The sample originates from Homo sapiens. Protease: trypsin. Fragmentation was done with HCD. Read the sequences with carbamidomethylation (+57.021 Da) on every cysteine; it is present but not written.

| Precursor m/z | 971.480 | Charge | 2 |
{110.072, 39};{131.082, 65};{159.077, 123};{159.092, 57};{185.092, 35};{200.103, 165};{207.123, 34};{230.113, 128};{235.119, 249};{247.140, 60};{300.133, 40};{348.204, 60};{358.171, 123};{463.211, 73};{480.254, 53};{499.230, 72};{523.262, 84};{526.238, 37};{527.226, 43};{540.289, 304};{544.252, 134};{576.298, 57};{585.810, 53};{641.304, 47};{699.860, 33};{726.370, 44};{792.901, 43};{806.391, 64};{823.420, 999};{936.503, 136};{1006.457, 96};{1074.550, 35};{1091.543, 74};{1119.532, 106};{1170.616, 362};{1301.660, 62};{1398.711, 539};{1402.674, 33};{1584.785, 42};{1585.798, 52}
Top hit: SAAQWPMPHIPWPGPNR
Probability correct: 0.99
Calculated monoisotopic mass: 1940.9468 Da
Intensity explained: 94%
Cleavages seen: 10 of 16
Protein match: Protein mab-21-like 2 (MAB21L2, Q9Y586)
Protein positions: 183-199
Species: Homo sapiens
Neutral mass: 1940.945 Da
Peak identities: y5 540.289; y6 726.370; y7 823.420; y8 936.503; y10 1170.616; y10++ 585.810; y11 1301.660; y12 1398.711; y12++ 699.860; y13 1584.785; y13++ 792.901; b2 159.077; b3 230.113; b4 358.171; b5 544.252; b6 641.304; b9 1006.457; b10 1119.532; b12 1402.674; y5-NH3 523.262; y7-NH3 806.391; b5-H2O 526.238; b5-NH3 527.226; a2 131.082; a10 1091.543; internal-AQ 200.103; internal-PH-CO 207.123; internal-PH 235.119; internal-PHI 348.204; internal-PMPH 463.211; internal-PMPHI 576.298; H immonium 110.072; W immonium 159.092; y13 13C 1585.798